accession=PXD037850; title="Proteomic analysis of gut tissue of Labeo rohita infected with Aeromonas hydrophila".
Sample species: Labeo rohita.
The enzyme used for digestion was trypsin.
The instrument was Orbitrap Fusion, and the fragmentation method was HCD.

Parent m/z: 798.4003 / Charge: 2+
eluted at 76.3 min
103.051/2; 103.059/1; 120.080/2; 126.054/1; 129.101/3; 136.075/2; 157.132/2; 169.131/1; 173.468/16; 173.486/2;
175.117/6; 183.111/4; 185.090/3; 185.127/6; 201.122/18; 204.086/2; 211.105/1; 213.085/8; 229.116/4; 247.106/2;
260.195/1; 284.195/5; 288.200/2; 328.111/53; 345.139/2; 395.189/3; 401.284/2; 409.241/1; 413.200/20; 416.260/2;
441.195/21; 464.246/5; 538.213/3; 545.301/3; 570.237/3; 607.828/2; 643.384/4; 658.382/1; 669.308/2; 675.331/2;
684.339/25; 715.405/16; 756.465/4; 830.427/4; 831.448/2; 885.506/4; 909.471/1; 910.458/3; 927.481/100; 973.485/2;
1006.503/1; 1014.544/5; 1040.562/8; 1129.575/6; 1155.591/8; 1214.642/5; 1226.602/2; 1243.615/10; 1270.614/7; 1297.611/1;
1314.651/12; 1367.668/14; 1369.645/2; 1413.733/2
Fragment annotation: 175.117 (y1 +R), 288.200 (y2 +L), 416.260 (y3 +Q), 545.301 (y4 +E), 658.382 (y5 +L), 715.405 (y6 +G), 830.427 (y7 +D), 927.481 (y8 +P), 464.246 (y8²⁺), 1040.562 (y9 +L), 1155.591 (y10 +D), 1270.614 (y11 +D), 1367.668 (y12 +P), 684.339 (y12²⁺), 229.116 (b2 +EV), 441.195 (b4 +PD), 669.308 (b6 +DL), 909.471 (y8-H2O), 910.458 (y8-NH3), 675.331 (y12-H2O²⁺), 211.105 (b2-H2O), 538.213 (b5-H2O), 201.122 (a2), 413.200 (a4), 185.090 (int. PD-CO), 213.085 (int. PD), 328.111 (int. PDD)
Rank 1: EVPDDLPDGLEQLR
Probability: 99%
Competing matches: none close
Mods: none | Calculated mass: 1594.7839 Da | Mass error: +1.4 ppm | Cleavages seen: 12 of 13 | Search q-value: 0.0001